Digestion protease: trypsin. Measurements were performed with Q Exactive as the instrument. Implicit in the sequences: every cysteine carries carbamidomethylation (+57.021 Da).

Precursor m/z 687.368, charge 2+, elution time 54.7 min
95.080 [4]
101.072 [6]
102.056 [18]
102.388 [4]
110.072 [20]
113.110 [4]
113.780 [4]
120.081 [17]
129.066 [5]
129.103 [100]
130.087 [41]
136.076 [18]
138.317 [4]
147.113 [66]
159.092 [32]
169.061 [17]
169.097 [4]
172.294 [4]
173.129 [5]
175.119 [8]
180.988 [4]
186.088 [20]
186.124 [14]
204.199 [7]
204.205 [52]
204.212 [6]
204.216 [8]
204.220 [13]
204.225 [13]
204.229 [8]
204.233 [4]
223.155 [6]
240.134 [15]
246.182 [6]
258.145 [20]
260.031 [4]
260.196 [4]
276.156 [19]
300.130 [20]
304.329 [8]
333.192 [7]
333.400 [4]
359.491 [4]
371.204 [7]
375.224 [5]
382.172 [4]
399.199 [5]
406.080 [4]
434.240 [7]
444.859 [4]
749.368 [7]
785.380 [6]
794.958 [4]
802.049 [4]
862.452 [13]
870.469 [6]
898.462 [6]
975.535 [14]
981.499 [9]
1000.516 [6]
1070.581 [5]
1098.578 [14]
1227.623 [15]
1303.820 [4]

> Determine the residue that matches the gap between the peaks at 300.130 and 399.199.
A gap of 99.069 fits valine (V), residue mass 99.068.

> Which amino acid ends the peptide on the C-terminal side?
It is lysine (K).

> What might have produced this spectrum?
{"GQNVLLTDSAEVK": 0.99}

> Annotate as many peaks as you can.
101.072	imm(Q)
102.056	imm(E)
129.103	y1-H2O
130.087	y1-NH3
147.113	y1
169.061	b2-NH3
186.088	b2
246.182	y2
300.130	b3
371.204	a4
375.224	y3
382.172	b4-NH3
399.199	b4
749.368	y7
862.452	y8
975.535	y9
981.499	b10-H2O
1227.623	b12